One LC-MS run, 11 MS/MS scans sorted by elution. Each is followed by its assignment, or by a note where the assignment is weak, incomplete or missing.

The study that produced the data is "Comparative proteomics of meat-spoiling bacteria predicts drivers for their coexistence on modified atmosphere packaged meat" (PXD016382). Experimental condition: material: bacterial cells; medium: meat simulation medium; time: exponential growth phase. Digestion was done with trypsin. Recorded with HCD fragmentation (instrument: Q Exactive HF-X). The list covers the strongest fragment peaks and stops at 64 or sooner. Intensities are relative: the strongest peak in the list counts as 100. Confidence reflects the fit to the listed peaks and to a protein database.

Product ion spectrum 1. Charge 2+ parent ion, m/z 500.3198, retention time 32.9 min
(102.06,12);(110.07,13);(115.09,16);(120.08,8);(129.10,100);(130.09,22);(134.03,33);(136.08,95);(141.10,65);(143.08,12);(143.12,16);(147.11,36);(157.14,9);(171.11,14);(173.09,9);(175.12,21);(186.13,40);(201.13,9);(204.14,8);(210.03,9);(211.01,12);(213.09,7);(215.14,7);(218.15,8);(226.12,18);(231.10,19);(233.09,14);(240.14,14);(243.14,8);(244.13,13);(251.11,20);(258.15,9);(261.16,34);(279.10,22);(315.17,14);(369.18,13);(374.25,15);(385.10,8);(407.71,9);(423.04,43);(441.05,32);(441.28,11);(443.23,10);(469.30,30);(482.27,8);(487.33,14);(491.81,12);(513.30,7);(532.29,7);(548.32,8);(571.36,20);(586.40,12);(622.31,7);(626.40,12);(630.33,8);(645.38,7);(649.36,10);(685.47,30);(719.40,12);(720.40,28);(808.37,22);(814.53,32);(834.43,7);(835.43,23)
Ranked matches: {"[+57.0215]-KEVVLLNK": "55%", "K[+57.0215]EVVLLNK": "15%"}
Too few site-determining ions to place the modification firmly.
Marked peaks for the first candidate: 129.10 y1-18 | 186.13 b1 | 147.11 y1 | 261.16 y2 | 685.47 y6 | 130.09 y1-17 | 374.25 y3 | 315.17 b2 | 487.33 y4 | 244.13 y2-17 | 491.81 precursor-17^2+ | 102.06 Imm-E | 586.40 y5 | 626.40 b5 | 441.28 EVVL internal

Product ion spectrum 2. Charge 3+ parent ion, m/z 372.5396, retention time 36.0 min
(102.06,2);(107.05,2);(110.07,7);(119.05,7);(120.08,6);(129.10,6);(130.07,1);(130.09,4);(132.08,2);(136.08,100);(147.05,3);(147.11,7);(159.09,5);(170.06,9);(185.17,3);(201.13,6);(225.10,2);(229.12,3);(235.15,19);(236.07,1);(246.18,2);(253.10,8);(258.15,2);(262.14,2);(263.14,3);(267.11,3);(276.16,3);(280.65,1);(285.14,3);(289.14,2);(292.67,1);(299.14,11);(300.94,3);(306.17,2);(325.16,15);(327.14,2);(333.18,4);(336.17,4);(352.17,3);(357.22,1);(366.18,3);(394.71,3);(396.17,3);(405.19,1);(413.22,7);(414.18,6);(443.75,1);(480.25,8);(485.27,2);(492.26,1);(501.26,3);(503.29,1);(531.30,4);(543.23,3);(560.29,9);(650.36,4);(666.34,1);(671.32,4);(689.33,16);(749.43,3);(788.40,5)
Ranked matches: {"LDHVFEQVK via the M+1 peak": "90%"}
Order not fixed by the main ion series: E6-Q7
Marked peaks: 147.11 y1 | 110.07 Imm-H | 120.08 Imm-F | 129.10 y1-18 | 201.13 a2 | 130.09 y1-17 | 650.36 y5 | 229.12 b2 | 501.26 y8^2+ | 366.18 b3 | 749.43 y6 | 102.06 Imm-E | 246.18 y2 | 357.22 y3-17 | 492.26 y8-18^2+ | 503.29 y4 | 443.75 y7^2+

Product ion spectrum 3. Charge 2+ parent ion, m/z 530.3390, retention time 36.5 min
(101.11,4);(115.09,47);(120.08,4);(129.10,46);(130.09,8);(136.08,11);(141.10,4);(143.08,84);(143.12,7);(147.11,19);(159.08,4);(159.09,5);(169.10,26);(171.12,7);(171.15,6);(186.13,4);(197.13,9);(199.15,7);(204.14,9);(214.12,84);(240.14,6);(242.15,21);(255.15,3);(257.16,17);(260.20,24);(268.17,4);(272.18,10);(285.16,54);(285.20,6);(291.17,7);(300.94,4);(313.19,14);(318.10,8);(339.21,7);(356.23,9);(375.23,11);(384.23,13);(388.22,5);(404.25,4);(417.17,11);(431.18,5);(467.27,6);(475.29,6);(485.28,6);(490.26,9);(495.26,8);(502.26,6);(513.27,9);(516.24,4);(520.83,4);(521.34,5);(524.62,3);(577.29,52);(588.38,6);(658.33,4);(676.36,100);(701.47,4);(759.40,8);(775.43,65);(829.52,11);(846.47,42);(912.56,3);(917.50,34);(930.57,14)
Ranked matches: {"KTGAIIALSGK via the M+1 peak": "90%"}
Order not fixed by the main ion series: G3-A4
Marked peaks: 129.10 y1-18 | 147.11 y1 | 930.57 y10 | 829.52 y9 | 204.14 y2 | 130.09 y1-17 | 291.17 y3 | 588.38 y6 | 475.29 y5 | 521.34 precursor-18^2+ 13C | 520.83 precursor-18^2+ | 404.25 y4 | 186.13 y2-18 | 701.47 y7 | 101.11 a1 | 912.56 b10

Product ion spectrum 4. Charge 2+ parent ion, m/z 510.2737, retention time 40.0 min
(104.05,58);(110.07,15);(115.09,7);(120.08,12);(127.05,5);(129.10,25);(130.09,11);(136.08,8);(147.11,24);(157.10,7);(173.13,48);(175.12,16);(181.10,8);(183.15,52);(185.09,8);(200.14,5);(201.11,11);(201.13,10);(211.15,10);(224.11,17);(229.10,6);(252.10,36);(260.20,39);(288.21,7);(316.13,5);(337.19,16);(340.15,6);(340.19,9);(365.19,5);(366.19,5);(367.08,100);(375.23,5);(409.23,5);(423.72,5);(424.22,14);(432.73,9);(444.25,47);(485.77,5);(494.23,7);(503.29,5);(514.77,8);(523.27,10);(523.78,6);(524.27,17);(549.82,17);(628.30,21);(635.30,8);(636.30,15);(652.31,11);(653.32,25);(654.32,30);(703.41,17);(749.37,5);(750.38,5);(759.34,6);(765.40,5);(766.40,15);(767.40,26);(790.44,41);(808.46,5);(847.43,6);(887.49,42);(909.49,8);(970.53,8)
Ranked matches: {"MPSSLQDIK via the M+1 peak": "99%"}
Organism: Leuconostoc gelidum; Order not fixed by the main ion series: S4-L5
Marked peaks: 104.05 Imm-M | 444.25 y8^2+ | 887.49 y8 | 790.44 y7 | 260.20 y2 | 129.10 y1-18 | 147.11 y1 | 628.30 PSSLQD internal | 703.41 y6 | 130.09 y1-17 | 201.11 a2 | 229.10 b2 | 759.34 b7 | 375.23 y3 | 316.13 b3 | 503.29 y4

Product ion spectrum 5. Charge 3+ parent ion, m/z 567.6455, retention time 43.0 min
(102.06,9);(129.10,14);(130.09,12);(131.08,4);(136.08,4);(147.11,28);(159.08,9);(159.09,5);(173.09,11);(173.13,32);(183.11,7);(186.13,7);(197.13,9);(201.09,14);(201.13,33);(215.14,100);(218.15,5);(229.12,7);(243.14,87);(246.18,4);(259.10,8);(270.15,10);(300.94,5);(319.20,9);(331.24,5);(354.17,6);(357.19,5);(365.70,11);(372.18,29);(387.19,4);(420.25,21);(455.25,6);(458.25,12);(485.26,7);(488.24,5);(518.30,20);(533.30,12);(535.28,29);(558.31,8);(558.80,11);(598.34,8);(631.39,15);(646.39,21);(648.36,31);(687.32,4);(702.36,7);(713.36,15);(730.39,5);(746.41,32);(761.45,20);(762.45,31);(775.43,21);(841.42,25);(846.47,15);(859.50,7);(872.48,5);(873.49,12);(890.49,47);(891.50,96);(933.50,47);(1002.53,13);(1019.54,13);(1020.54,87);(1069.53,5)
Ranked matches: {"VNRLDDQLDLGNTVK via the M+1 peak": "99%"}
Organism: Leuconostoc gelidum; Order not fixed by the main ion series: V1-D5, G11-T13
Marked peaks: 746.41 y7 | 535.28 b9^2+ | 147.11 y1 | 841.42 b7 | 518.30 y5 | 713.36 b6 | 631.39 y6 | 129.10 y1-18 | 130.09 y1-17 | 598.34 b5 | 186.13 a2 | 859.50 y8 | 357.19 b6^2+ | 246.18 y2

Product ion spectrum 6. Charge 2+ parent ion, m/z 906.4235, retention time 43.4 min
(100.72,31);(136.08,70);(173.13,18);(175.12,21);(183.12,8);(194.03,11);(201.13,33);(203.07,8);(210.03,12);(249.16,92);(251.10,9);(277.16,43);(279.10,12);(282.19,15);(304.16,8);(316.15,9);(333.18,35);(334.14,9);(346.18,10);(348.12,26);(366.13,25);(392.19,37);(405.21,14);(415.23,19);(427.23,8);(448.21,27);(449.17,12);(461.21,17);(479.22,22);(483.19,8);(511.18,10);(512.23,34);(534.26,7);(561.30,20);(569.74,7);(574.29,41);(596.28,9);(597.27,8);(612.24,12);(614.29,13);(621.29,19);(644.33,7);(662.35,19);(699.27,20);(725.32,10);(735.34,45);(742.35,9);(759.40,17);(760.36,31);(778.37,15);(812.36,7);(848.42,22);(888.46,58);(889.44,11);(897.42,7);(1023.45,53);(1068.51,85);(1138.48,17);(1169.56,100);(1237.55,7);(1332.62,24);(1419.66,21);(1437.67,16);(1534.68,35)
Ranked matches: {"IYDSYTYGLNSETER via the M+1 peak": "99%"}
Organism: Leuconostoc gelidum; Order not fixed by the main ion series: I1-Y2, Y7-G8
Marked peaks: 1169.56 y10 | 249.16 a2 | 1068.51 y9 | 136.08 Imm-Y | 735.34 y6 | 277.16 b2 | 392.19 b3 | 1534.68 y13 | 348.12 YDS-18 internal | 366.13 YDS internal | 1332.62 y11 | 479.22 b4 | 848.42 y7 | 1419.66 y12 | 175.12 y1 | 621.29 y5 | 461.21 b4-18 | 405.21 y3 | 279.10 YD internal | 725.32 b6-18 | 251.10 SY internal | 203.07 DS internal | 304.16 y2 | 534.26 y4

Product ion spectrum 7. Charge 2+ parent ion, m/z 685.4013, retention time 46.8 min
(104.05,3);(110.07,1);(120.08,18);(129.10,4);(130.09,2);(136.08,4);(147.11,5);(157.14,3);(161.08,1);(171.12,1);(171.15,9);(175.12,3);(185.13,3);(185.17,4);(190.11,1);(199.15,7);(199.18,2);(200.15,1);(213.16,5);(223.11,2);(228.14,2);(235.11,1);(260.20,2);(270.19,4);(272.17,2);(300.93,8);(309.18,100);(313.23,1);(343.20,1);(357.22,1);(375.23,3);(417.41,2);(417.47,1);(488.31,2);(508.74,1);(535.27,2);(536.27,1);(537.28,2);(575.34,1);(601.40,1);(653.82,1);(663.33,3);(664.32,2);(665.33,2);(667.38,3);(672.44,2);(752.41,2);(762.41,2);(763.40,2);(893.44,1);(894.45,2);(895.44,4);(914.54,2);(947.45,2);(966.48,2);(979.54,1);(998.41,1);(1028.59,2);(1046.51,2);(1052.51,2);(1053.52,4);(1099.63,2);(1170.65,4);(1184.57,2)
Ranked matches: {"VVAANNQALLDLK via the M+1 peak": "90%"}
Organism: Leuconostoc gelidum; Order not fixed by the main ion series: N6-Q7
Marked peaks: 171.15 a2 | 199.15 b2 | 147.11 y1 | 270.19 b3 | 1170.65 y11 | 129.10 y1-18 | 375.23 y3 | 1028.59 y9 | 130.09 y1-17 | 260.20 y2 | 1099.63 y10 | 672.44 y6 | 488.31 y4 | 914.54 y8 | 601.40 y5 | 357.22 y3-18

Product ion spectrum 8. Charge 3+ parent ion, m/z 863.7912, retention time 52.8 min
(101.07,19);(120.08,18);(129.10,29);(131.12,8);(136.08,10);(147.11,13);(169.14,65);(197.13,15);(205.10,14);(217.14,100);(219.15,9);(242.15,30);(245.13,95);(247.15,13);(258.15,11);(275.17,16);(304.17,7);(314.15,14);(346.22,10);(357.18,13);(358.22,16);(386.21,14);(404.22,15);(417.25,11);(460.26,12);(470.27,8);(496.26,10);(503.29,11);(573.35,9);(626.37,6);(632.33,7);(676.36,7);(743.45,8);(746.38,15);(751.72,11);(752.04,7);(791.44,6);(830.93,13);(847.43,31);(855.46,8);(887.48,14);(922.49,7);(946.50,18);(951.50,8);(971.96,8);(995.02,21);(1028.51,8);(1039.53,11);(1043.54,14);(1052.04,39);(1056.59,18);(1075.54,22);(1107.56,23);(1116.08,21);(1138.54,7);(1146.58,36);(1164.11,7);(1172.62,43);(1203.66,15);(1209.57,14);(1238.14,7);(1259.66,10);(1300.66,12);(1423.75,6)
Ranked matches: {"LMLQNSQLSADKIAEVTNEVEQK via the M+1 peak": "99%"}
Organism: Leuconostoc gelidum; Order not fixed by the main ion series: S9-K12
Marked peaks: 217.14 a2 | 245.13 b2 | 1172.62 y21^2+ | 1052.04 y19^2+ | 1146.58 y10 | 847.43 y7 | 242.15 LQ internal | 129.10 y1-18 | 1107.56 y20-17^2+ | 1075.54 y9 | 1116.08 y20^2+ | 995.02 y18^2+ | 101.07 Imm-Q | 946.50 y8 | 275.17 y2 | 358.22 b3 | 746.38 y6 | 404.22 y3 | 887.48 y16^2+ | 386.21 y3-18 | 1043.54 b19^2+ | 357.18 VEQ internal | 830.93 y15^2+ | 147.11 y1 | 503.29 y4 | 258.15 y2-17 | 1259.66 y11 | 951.50 y17^2+ | 1238.14 y22^2+ | 1164.11 y21-17^2+ | 632.33 y5

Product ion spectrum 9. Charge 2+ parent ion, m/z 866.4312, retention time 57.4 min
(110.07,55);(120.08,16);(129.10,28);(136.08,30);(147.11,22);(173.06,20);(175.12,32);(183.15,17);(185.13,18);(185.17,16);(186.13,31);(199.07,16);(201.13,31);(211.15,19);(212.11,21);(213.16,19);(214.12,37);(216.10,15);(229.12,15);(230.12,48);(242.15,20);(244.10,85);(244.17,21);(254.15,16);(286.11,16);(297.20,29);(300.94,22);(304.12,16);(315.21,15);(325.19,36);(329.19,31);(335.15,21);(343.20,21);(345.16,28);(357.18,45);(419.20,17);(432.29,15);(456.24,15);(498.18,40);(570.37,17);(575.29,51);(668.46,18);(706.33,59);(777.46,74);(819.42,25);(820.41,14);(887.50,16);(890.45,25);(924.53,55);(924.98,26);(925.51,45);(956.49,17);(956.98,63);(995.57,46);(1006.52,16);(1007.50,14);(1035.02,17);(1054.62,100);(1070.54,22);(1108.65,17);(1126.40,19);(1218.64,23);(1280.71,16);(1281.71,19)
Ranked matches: {"SSEM[+15.9949]GDLAFPTFTLAK via the M+1 peak": "99%"}
Organism: Leuconostoc gelidum; Order not fixed by the main ion series: S1-E3, G5-D6, P10-F12, T13-A15
Marked peaks: 777.46 y7 | 924.53 y8 | 995.57 y9 | 201.13 y2-17 | 129.10 y1-18 | 147.11 y1 | 1281.71 y12 13C | 1108.65 y10 | 304.12 b3 | 286.11 b3-18 | 120.08 Imm-F | 1280.71 y12 | 432.29 y4

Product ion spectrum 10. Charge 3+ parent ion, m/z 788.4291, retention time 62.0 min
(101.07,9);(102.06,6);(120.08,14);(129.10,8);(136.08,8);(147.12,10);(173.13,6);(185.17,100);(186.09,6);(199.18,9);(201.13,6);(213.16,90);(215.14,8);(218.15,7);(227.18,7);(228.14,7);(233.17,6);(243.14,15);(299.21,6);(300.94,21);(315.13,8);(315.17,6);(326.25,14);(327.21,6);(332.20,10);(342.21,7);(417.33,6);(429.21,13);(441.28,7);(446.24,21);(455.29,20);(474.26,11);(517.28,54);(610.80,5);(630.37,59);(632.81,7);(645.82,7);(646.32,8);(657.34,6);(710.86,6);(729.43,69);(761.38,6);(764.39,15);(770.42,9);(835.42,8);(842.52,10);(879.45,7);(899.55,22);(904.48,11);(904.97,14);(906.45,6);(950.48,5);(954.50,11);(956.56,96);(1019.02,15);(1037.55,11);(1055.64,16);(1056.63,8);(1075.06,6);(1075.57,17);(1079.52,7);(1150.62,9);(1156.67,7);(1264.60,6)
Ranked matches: {"VIIEVTEAAEQTVGGIVLANNAK with an aluminium ion in place of three protons (+23.958 Da); the site is not settled": "90%"}
Marked peaks: 185.17 a2 | 956.56 y10 | 213.16 b2 | 729.43 y7 | 630.37 y6 | 517.28 y5 | 899.55 y9 | 446.24 y4 | 455.29 b4 | 1055.64 y11 | 243.14 IE internal | 326.25 b3 | 429.21 y4-17 | 147.12 y1 | 842.52 y8 | 332.20 y3 | 199.18 II-28 internal | 101.07 Imm-Q | 129.10 y1-18 | 215.14 IE-28 internal | 218.15 y2 | 227.18 II internal | 342.21 IEV internal | 228.14 GGI internal | 879.45 b8 | 201.13 y2-17 | 327.21 VGGI internal | 315.17 y3-17 | 102.06 Imm-E | 186.09 AN internal | 950.48 b9

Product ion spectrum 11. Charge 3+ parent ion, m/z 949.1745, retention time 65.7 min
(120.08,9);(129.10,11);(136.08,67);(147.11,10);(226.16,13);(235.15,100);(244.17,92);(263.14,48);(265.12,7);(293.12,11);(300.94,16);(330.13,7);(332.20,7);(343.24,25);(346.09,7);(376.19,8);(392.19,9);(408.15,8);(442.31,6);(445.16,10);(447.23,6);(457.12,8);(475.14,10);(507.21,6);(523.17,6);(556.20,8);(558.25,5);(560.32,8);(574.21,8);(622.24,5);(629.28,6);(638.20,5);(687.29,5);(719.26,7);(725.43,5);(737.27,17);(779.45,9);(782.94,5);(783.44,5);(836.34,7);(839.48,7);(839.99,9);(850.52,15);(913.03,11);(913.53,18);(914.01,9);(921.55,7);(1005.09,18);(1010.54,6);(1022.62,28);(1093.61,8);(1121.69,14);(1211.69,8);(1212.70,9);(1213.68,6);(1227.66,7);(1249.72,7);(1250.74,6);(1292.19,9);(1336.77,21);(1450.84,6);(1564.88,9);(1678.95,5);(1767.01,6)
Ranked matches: {"VYEDDDVLAFLDISQVTAGHTLVVPK via the M+1 peak": "99%"}
Organism: Leuconostoc gelidum; Order not fixed by the main ion series: V1-Y2, L8-A9, G19-L22
Marked peaks: 235.15 a2 | 244.17 y2 | 136.08 Imm-Y | 263.14 b2 | 1022.62 y10 | 343.24 y3 | 1336.77 y13 | 913.53 y17^2+ 13C | 1005.09 y19^2+ | 737.27 b6 | 850.52 y8 | 1121.69 y11 | 226.16 y2-18 | 129.10 y1-18 | 293.12 YE internal | 913.03 y17^2+ | 147.11 y1 | 445.16 DDDV internal | 475.14 EDDD internal | 120.08 Imm-F | 839.99 y16^2+ 13C | 1564.88 y15 | 392.19 b3 | 1292.19 b24-18^2+ | 376.19 FLD internal | 408.15 YED internal | 719.26 b6-18 | 921.55 y9 | 330.13 DDV internal | 265.12 YE-28 internal | 836.34 b7 | 332.20 LAF internal | 839.48 y16^2+ | 346.09 DDD internal | 1249.72 y12 | 507.21 b4 | 447.23 AFLD internal | 523.17 YEDD internal | 442.31 y4 | 725.43 y14^2+ | 783.44 y15^2+ 13C | 782.94 y15^2+ | 622.24 b5